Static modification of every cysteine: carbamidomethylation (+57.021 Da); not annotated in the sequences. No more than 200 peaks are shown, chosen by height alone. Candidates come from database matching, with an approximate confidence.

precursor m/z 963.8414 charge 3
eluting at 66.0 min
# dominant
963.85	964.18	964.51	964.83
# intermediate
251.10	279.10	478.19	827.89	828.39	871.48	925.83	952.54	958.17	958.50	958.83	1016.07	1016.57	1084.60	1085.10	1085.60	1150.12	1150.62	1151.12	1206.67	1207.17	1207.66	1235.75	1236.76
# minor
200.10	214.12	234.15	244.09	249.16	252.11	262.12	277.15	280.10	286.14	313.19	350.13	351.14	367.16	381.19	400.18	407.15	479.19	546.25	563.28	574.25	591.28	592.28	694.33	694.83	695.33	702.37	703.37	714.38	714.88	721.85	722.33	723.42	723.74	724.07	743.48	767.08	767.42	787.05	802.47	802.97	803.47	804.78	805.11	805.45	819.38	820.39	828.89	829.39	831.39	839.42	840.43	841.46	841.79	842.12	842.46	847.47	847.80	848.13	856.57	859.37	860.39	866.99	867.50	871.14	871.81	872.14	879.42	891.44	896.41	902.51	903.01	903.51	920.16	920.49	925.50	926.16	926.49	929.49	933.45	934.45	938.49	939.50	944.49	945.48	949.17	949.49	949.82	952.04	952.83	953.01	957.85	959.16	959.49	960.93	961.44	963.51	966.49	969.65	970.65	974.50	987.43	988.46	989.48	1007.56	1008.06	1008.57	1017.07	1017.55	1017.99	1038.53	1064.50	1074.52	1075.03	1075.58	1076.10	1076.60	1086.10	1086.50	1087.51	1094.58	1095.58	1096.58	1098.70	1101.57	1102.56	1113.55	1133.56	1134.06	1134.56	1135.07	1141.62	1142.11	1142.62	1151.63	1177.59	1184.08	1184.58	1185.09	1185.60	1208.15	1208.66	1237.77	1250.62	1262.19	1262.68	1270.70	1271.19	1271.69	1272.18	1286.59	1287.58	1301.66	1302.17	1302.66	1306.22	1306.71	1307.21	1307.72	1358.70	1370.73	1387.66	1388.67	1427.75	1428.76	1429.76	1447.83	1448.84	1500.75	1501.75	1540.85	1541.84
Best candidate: DYAQLMHQVAERPDHELLQTLLLR 0.99
Mods: none; Precursor mass error: +2.0 ppm; Explained intensity: 86%; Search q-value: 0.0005; From protein: Ribonuclease R (rnr, A0A6L9JSF0); Taxon: Photorhabdus laumondii; Observed mass: 2888.502 Da
Peak labels: 743.48 is y_6; 856.57 is y_7; 969.65 is y_8; 1098.70 is y_9; 1235.75 is y_10; 1447.83 is y_12; 802.47 is y_13²⁺; 866.99 is y_14²⁺; 902.51 is y_15²⁺; 952.04 is y_16²⁺; 1016.07 is y_17²⁺; 1084.60 is y_18²⁺; 1150.12 is y_19²⁺; 1206.67 is y_20²⁺; 1270.70 is y_21²⁺; 847.47 is y_21³⁺; 1306.22 is y_22²⁺; 871.14 is y_22³⁺; 925.50 is y_23³⁺; 279.10 is b_2; 350.13 is b_3; 478.19 is b_4; 591.28 is b_5; 722.33 is b_6; 859.37 is b_7; 987.43 is b_8; 1086.50 is b_9; 1286.59 is b_11; 721.85 is b_12²⁺; 827.89 is b_14²⁺; 896.41 is b_15²⁺; 960.93 is b_16²⁺; 1301.66 is b_22²⁺; 1007.56 is y_17-NH3²⁺; 1075.58 is y_18-H2O²⁺; 1076.10 is y_18-NH3²⁺; 1141.62 is y_19-NH3²⁺; 1262.19 is y_21-NH3²⁺; 574.25 is b_5-NH3; 819.38 is b_14-NH3²⁺; 251.10 is a_2; 563.28 is a_5; 694.33 is a_6; 831.39 is a_7; 957.85 is precursor-H2O³⁺; 958.17 is precursor-NH3³⁺; 963.85 is precursor³⁺; 200.10 is int. AQ; 313.19 is int. AQL; 479.19 is int. PDHE; 592.28 is int. PDHEL; 252.11 is a_2 13C; 280.10 is b_2 13C; 351.14 is b_3 13C; 695.33 is a_6 13C; 802.97 is y_13²⁺ 13C; 803.47 is y_13²⁺ 13C2; 828.39 is b_14²⁺ 13C; 828.89 is b_14²⁺ 13C2; 829.39 is b_14²⁺ 13C3; 847.80 is y_21³⁺ 13C; 848.13 is y_21³⁺ 13C2; 867.50 is y_14²⁺ 13C; 871.48 is y_22³⁺ 13C; 871.81 is y_22³⁺ 13C2; 872.14 is y_22³⁺ 13C3; 903.01 is y_15²⁺ 13C; 903.51 is y_15²⁺ 13C2; 925.83 is y_23³⁺ 13C; 926.16 is y_23³⁺ 13C2; 926.49 is y_23³⁺ 13C3; 952.54 is y_16²⁺ 13C; 958.50 is precursor-NH3³⁺ 13C; 958.83 is precursor-NH3³⁺ 13C2; 959.16 is precursor-NH3³⁺ 13C3; 961.44 is b_16²⁺ 13C; 964.18 is precursor³⁺ 13C; 964.51 is precursor³⁺ 13C2; 964.83 is precursor³⁺ 13C3; 970.65 is y_8 13C; 1008.06 is y_17-NH3²⁺ 13C; 1008.57 is y_17-NH3²⁺ 13C2; 1016.57 is y_17²⁺ 13C; 1017.07 is y_17²⁺ 13C2; 1076.60 is y_18-NH3²⁺ 13C; 1085.10 is y_18²⁺ 13C; 1085.60 is y_18²⁺ 13C2; 1086.10 is y_18²⁺ 13C3; 1087.51 is b_9 13C; 1142.11 is y_19-NH3²⁺ 13C; 1142.62 is y_19-NH3²⁺ 13C2; 1150.62 is y_19²⁺ 13C; 1151.12 is y_19²⁺ 13C2; 1151.63 is y_19²⁺ 13C3; 1207.17 is y_20²⁺ 13C; 1207.66 is y_20²⁺ 13C2; 1208.15 is y_20²⁺ 13C3; 1236.76 is y_10 13C; 1237.77 is y_10 13C2; 1262.68 is y_21-NH3²⁺ 13C; 1271.19 is y_21²⁺ 13C; 1271.69 is y_21²⁺ 13C2; 1272.18 is y_21²⁺ 13C3; 1287.58 is b_11 13C; 1302.17 is b_22²⁺ 13C; 1302.66 is b_22²⁺ 13C2; 1306.71 is y_22²⁺ 13C; 1307.21 is y_22²⁺ 13C2; 1307.72 is y_22²⁺ 13C3; 1448.84 is y_12 13C

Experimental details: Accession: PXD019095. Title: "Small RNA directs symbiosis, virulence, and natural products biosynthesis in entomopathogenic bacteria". The sample is from Photorhabdus laumondii. Proteins were cut into peptides with trypsin. For these measurements the instrument was Q Exactive.